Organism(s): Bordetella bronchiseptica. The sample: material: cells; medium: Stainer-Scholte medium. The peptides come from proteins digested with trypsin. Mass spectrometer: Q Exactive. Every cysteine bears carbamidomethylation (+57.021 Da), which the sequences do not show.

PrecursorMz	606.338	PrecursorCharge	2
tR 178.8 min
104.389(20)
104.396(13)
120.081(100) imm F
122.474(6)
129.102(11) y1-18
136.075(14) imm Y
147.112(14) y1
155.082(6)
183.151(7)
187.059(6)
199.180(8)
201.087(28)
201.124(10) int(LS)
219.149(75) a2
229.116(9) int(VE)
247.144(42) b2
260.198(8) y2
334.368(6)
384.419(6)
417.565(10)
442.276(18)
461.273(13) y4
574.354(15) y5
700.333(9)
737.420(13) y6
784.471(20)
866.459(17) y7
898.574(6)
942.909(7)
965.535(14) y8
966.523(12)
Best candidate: VFVEYLSNLK
How sure: near certain, 99%
Modified residues: none | Formula: C58H90N12O16 | Calculated mass: 1210.6598 Da | Explained intensity: 65% | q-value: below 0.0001 | From protein: Peptide deformylase 1 (def1, Q7WQS9) | Residues: 143-152 | Protein's organism: Bordetella bronchiseptica | Observed mass: 1210.661 Da | Residues whose order the peaks leave open: V1-F2, S7-N8